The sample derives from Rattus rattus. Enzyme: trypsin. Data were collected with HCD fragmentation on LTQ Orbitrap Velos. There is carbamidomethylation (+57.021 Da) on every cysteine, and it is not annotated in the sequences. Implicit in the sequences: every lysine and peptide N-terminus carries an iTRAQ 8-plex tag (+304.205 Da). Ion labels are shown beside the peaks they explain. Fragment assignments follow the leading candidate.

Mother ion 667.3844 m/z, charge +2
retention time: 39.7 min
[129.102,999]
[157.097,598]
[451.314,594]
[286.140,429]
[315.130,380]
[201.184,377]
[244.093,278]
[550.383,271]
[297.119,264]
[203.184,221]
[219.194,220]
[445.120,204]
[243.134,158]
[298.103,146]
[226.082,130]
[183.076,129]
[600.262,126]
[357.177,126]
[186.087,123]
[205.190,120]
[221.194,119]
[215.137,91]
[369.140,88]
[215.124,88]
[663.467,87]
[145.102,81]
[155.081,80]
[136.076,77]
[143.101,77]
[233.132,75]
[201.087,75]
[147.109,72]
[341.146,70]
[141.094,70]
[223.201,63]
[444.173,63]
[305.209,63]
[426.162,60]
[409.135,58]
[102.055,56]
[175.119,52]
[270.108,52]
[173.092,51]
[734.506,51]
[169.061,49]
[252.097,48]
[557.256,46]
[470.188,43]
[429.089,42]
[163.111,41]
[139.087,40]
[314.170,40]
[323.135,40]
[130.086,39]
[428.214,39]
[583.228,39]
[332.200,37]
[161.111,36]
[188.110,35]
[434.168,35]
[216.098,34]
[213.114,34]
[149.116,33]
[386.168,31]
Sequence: unassigned
Precursor neutral mass: 1332.754 Da